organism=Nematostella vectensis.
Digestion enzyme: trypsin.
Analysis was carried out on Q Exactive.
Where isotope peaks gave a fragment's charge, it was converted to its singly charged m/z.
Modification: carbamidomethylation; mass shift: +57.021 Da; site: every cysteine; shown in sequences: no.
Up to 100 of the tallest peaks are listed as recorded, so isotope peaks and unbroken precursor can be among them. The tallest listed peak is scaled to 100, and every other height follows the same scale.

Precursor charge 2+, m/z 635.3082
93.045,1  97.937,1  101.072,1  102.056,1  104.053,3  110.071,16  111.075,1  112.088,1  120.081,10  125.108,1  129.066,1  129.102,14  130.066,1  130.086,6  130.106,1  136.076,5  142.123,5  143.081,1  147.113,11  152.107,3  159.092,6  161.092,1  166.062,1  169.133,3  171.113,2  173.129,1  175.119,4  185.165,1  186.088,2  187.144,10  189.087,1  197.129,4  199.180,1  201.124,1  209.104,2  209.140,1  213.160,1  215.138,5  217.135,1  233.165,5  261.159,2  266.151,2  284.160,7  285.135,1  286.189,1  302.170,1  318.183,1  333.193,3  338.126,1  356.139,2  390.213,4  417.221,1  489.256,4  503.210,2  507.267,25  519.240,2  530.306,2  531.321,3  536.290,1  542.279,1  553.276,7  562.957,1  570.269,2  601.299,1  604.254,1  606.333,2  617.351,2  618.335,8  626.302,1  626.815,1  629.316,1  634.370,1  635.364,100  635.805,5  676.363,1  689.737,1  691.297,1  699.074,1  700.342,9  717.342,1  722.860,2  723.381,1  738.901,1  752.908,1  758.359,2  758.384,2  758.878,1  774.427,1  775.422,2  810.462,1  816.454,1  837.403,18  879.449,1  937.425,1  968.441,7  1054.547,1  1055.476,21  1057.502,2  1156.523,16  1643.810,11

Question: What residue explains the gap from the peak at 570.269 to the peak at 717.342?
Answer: Peak-to-peak difference 147.073; matches phenylalanine (F), residue mass 147.068.

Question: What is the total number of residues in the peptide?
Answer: 10 residues in total.

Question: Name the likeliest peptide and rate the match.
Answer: LTSMHFYGWK 0.99

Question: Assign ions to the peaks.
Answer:
104.053,M immonium
110.071,H immonium
111.075,H immonium isotope
120.081,F immonium
129.102,y1-18
130.086,y1-17
130.106,y1-18 isotope
136.076,Y immonium
147.113,y1
159.092,W immonium
161.092,int. TS-28
187.144,a2
189.087,int. TS
197.129,b2-18
215.138,b2
284.160,b3-18
285.135,int. HF
302.170,b3
333.193,y2
338.126,int. SMH-18
356.139,int. SMH
390.213,y3
503.210,int. SMHF
519.240,y8-18^2
553.276,y4
570.269,b5
626.302,p-18^2
700.342,y5
717.342,b6
837.403,y6
937.425,b8
968.441,y7
1055.476,y8
1156.523,y9

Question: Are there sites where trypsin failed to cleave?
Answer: None present.

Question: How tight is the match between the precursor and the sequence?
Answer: The deviation from the calculated m/z of 635.3079 is +0.5 ppm.